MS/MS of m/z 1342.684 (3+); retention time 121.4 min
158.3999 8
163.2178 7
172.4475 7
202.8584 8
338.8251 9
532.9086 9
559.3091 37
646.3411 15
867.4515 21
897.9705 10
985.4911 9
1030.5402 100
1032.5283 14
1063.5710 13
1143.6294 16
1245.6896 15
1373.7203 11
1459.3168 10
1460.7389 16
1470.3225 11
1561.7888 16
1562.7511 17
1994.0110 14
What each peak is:
559.3091 y5
646.3411 y6 +S
1030.5402 y10
1143.6294 y11 +L
1373.7203 y13 +ET
1460.7389 y14 +S
1561.7888 y15 +T
867.4515 b8
1063.5710 b10 +PV
1994.0110 b18
Interpretation: SKPSEPIQPVNTWEISSLPSSTVTSETLPSSLSPSVEK 90%
Modifications: none
Molecular formula: C176H285N43O64
Explained intensity: 65%
Backbone bonds with an ion: 10 of 37
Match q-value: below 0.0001
Protein's organism: Homo sapiens

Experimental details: Sample from Homo sapiens. Sample conditions: material: retinal pigment epithelium, organelle-enriched fraction; clinical group: no AMD (Minnesota Grading System stage 1). The protease used was trypsin. MS instrument: Orbitrap Fusion Lumos.